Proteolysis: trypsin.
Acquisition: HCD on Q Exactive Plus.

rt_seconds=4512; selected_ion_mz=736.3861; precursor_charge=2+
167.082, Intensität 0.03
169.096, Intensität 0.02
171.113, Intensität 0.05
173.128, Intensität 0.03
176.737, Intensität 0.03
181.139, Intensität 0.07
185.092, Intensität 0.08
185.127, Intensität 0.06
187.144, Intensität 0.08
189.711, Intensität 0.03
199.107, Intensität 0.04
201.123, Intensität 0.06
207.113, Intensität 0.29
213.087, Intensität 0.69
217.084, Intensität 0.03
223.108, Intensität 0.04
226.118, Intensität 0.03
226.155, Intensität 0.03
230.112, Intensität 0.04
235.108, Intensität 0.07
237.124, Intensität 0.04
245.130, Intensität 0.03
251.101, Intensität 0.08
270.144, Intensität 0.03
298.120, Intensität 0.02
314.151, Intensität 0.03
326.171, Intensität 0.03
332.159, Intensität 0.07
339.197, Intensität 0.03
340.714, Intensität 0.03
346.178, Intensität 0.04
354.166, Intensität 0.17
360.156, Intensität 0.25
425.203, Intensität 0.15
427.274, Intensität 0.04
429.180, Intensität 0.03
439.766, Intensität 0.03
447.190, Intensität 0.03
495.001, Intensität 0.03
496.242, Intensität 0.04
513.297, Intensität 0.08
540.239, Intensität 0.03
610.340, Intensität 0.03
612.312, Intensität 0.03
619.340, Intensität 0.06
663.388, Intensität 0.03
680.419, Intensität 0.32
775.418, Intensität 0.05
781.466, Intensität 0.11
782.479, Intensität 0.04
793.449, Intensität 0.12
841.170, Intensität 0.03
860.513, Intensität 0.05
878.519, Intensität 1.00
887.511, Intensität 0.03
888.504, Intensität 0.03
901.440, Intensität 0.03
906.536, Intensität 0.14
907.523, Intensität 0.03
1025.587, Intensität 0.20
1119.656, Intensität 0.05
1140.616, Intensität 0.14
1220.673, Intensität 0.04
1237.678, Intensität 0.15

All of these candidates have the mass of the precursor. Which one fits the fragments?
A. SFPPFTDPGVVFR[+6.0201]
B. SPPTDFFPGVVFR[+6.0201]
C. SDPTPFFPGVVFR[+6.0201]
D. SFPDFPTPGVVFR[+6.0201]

D, peptide SFPDFPTPGVVFR[+6.0201]. Matched b and y ions by option: 9 for A, 5 for B, 4 for C and 15 for D.

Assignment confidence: 99%
Matched peaks:
181.139  y1 +R[+6.0201]
427.274  y3 +VF
680.419  y6 +PGV
340.714  y6++
781.466  y7 +T
878.519  y8 +P
439.766  y8++
1025.587  y9 +F
513.297  y9++
1140.616  y10 +D
1237.678  y11 +P
619.340  y11++
235.108  b2 +SF
332.159  b3 +P
447.190  b4 +D
663.388  y6-NH3
860.513  y8-H2O
314.151  b3-H2O
429.180  b4-H2O
207.113  a2
171.113  internal-PT-CO
185.092  internal-PD-CO
199.107  internal-PT
213.087  internal-PD
245.130  internal-FP
346.178  internal-FPT
360.156  internal-FPD